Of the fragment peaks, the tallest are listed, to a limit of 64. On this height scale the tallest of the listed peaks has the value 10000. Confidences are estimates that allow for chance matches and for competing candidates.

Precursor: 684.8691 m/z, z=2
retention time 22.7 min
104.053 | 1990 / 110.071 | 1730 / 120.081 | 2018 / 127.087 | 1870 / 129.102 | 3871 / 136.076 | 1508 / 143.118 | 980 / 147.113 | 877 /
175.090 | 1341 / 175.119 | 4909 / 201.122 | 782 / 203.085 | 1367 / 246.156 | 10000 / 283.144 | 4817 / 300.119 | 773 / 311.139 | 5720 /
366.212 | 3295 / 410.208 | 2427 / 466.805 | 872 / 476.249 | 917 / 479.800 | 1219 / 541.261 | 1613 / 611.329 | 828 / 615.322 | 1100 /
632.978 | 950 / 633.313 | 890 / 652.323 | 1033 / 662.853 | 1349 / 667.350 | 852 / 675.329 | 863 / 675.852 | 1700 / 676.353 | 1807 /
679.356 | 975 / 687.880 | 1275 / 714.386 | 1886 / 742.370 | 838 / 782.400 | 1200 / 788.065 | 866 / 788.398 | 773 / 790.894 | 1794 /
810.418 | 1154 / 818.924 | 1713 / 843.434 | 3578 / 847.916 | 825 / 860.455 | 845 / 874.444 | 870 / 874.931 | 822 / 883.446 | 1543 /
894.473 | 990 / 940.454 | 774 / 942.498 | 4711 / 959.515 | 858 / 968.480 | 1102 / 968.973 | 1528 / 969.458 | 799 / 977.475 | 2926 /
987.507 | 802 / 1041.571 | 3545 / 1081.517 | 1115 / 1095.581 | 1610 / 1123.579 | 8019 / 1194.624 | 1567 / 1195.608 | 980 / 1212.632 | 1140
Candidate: FYVVEVRTEAR, confident
Monoisotopic mass: 1367.7197 Da | Intensity explained: 54% | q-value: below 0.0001 | Protein match: Transcription termination/antitermination protein NusA (nusA, B2UQQ4) | Location: 185-195 | Species: Akkermansia muciniphila | Observed mass: 1367.724 Da | Stretches of unproven order: V6-R7, T8-E9
Fragment ions: 120.081 is F immonium; 136.076 is Y immonium; 175.119 is y1+; 246.156 is y2+; 283.144 is a2+; 311.139 is b2+; 366.212 is y6++; 410.208 is b3+; 476.249 is y4+; 611.329 is y10++; 615.322 is y5-NH3+; 676.353 is precursor-NH3++; 714.386 is y6-NH3+; 843.434 is y7-NH3+; 860.455 is y7+; 942.498 is y8-NH3+; 1041.571 is y9-NH3+; 1095.581 is a9+; 1123.579 is b9+; 1194.624 is b10+

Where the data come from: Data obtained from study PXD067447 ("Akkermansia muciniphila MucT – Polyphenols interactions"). Species of origin: Akkermansia muciniphila ATCC BAA-835. Sample details: strain: MucT (ATCC BAA-835); material: cells; medium: basal medium; treatment: vehicle control; time: 21 h. The sample was digested using trypsin. The spectra come from Orbitrap Exploris 480, and fragmentation was by HCD.